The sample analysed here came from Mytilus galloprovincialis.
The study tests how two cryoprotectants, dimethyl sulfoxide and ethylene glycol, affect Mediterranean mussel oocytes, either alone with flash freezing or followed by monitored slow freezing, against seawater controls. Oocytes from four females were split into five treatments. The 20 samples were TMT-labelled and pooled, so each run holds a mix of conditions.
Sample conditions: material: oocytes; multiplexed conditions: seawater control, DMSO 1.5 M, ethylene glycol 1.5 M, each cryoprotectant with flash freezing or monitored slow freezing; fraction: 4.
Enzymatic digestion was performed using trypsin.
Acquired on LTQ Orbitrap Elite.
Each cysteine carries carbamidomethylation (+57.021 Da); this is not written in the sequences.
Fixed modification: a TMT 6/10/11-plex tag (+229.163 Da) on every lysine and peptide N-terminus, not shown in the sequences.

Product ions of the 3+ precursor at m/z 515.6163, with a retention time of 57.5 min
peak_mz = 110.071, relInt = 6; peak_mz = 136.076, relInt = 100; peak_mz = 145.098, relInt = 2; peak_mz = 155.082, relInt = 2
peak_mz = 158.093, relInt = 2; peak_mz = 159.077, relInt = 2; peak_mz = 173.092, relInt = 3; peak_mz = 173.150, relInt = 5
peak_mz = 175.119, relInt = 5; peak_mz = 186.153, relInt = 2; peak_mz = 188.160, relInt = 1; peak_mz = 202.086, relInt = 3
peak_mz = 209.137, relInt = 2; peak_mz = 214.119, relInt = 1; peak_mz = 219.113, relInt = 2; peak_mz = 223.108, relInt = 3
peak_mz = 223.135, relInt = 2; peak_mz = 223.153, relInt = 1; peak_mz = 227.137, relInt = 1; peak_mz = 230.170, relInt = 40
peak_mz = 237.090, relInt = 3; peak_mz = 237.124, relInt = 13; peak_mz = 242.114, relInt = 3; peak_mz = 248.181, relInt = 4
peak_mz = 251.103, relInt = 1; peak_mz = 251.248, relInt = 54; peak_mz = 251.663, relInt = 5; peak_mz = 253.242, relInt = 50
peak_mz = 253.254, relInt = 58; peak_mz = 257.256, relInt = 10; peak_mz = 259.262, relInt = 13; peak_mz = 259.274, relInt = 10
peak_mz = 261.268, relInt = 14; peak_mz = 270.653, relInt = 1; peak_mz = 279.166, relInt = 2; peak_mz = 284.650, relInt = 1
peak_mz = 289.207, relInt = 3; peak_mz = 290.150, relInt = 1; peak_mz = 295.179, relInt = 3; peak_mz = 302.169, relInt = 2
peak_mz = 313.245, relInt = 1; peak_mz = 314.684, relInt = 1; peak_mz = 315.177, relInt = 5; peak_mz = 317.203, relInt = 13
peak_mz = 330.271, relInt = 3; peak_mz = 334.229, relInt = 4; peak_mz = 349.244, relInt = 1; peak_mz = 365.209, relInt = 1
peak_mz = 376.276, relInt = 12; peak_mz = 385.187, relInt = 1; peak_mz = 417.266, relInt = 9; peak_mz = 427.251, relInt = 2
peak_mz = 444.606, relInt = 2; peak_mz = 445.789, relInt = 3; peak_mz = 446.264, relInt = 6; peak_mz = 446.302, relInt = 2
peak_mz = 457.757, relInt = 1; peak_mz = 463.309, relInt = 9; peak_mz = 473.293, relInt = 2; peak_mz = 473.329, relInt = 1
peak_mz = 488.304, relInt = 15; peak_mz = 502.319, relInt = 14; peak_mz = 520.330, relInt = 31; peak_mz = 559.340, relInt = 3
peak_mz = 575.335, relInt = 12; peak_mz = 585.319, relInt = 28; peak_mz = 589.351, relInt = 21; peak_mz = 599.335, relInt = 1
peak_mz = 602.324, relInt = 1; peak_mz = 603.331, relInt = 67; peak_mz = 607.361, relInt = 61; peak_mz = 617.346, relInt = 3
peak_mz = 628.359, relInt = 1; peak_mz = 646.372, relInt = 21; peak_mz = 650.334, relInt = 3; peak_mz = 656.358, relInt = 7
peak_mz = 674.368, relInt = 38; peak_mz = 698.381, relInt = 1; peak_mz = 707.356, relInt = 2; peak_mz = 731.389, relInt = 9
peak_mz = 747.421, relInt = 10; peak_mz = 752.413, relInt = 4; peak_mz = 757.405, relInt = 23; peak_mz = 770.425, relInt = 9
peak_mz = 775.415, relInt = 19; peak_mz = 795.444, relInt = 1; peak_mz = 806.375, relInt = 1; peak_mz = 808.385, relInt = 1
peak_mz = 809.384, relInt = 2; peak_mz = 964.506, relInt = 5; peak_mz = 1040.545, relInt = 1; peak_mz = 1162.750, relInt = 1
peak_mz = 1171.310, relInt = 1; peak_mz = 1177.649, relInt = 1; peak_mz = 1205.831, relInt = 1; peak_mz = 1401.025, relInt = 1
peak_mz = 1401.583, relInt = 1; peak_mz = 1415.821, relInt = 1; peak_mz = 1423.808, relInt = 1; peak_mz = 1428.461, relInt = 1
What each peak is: 376.276 y1; 463.309 y2; 520.330 y3; 607.361 y4; 770.425 y5; 317.203 b1; 603.331 b4; 674.368 b5; 775.415 b6; 223.153 y2-H2O++; 502.319 y3-H2O; 251.663 y3-H2O++; 589.351 y4-H2O; 295.179 y4-H2O++; 752.413 y5-H2O; 427.251 b2-H2O; 585.319 b4-H2O; 656.358 b5-H2O; 757.405 b6-H2O; 289.207 a1; 417.266 a2; 488.304 a3; 575.335 a4; 646.372 a5; 747.421 a6; 145.098 internal AT-CO; 155.082 internal AT-H2O; 159.077 internal AS; 173.092 internal AT; 223.108 internal YS-CO; 251.103 internal YS; 136.076 imm(Y); 230.170 cleaved tag
Candidate sequences:
  SQASATYSGSK (0.99)
Calculated mass: 1543.8248 Da
Precursor error: +1.5 ppm
Cleavages seen: 8 of 10
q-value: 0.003
Neutral mass: 1543.827 Da
Cleavage: one end was not made by the enzyme
Order not shown by the fragments: Q2-S4